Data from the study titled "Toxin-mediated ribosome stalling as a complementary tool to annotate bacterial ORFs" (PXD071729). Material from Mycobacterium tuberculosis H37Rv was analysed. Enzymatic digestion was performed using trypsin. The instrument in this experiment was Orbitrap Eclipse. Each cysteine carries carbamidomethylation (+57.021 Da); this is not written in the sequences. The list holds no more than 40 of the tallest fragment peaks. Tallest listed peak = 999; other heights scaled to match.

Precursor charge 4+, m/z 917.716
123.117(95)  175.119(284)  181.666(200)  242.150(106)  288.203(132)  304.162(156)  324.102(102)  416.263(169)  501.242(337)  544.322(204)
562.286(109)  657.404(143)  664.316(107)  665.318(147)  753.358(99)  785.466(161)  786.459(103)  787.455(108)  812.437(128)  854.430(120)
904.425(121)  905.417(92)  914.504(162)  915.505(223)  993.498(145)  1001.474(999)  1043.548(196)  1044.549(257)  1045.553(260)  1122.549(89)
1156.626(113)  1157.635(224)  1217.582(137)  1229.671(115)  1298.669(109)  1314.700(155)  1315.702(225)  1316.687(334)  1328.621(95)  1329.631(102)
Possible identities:
1. AVLDYPLGDSDAVVPVTVMANVLGAAQPPAMSVDER, tentative
Peak identities: 175.119 is y1, 242.150 is internal LGA, 304.162 is y2, 501.242 is y9^2, 562.286 is b5, 854.430 is y17-H2O^2, 904.425 is y8, 1001.474 is y9, 1217.582 is b12, 1328.621 is y13, 1329.631 is y13+i